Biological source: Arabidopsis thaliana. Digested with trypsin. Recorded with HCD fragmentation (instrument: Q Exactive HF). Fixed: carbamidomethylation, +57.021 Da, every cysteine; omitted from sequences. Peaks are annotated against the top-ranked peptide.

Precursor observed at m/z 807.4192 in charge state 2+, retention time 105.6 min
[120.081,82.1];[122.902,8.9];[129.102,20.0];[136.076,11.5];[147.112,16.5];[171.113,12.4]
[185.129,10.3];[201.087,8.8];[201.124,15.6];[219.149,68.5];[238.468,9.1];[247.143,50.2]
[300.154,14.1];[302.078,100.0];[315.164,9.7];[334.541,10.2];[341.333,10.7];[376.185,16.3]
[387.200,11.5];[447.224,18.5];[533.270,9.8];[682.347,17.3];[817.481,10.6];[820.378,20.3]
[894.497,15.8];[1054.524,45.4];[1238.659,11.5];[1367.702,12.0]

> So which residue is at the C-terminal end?
It is lysine (K).

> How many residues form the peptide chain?
A total of 14 residues.

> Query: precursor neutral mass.
Evaluating 2 × (m/z − 1.00728) gives 1612.824 Da.

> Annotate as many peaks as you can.
147.112 (y(1) +K); 682.347 (y(6)); 894.497 (y(8) +IV); 1054.524 (y(9) +C); 1238.659 (y(11) +AL); 1367.702 (y(12) +E); 247.143 (b(2) +FV); 376.185 (b(3) +E); 447.224 (b(4) +A); 129.102 (y(1)-H2O); 219.149 (a(2)); 171.113 (GL internal); 185.129 (AL internal); 201.087 (EA internal); 201.124 (LS internal); 300.154 (VEA internal); 120.081 (imm F); 136.076 (imm Y)

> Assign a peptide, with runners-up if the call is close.
#1 FVEALCIVYGLSDK (99%)

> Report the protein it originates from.
Mitochondrial transcription termination factor family protein (At1g62150, A0A654EQD1), residues 250 to 263 (not unique: other genes encoding it, 4).

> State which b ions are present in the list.
b2, b3 and b4.

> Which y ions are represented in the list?
y1, y6, y8, y9, y11 and y12.